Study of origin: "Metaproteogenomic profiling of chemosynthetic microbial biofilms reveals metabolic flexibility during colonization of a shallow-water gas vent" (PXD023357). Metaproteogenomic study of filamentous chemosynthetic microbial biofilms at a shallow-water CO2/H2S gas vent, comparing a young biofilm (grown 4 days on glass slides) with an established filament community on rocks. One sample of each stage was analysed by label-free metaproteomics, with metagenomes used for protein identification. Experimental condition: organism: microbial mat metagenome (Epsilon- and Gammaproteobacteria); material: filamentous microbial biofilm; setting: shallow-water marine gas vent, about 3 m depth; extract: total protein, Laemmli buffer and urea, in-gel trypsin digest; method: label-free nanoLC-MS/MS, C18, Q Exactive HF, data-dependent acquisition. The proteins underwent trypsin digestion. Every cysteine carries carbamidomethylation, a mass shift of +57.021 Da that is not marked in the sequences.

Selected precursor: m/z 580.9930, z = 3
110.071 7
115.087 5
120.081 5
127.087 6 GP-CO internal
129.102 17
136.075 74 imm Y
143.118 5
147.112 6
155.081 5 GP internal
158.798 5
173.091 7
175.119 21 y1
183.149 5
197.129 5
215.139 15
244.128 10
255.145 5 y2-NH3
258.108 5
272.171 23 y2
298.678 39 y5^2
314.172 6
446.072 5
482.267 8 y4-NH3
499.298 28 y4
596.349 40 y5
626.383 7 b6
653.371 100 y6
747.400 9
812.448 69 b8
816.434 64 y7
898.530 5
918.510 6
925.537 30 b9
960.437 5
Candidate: KVGILDADIYGPNIPR - tentative, 55%; or KVGLLDADIYGPNIPR - tentative, 45%
I/L variants: identical fragment masses.
Neutral mass: 1739.957 Da